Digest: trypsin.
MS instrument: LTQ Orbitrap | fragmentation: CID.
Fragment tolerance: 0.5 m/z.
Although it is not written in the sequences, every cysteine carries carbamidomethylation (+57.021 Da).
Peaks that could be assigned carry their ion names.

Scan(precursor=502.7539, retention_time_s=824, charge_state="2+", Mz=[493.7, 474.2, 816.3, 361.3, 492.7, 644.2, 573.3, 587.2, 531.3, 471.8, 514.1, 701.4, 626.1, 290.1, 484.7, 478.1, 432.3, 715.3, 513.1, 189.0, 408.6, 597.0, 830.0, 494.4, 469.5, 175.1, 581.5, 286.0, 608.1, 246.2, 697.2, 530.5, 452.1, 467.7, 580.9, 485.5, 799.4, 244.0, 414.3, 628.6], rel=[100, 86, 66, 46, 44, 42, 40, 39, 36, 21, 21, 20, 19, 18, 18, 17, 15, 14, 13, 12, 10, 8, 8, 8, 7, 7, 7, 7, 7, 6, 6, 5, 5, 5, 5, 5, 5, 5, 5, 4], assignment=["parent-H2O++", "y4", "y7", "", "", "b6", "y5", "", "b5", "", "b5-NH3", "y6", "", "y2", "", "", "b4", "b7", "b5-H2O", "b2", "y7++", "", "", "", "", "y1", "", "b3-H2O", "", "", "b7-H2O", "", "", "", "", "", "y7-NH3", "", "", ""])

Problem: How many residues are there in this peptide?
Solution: It has 9 residues.

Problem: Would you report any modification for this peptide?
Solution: No modifications to list.

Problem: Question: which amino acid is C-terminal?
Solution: R = arginine.

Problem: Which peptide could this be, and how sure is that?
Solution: TSDQVLADR (confidence 99%)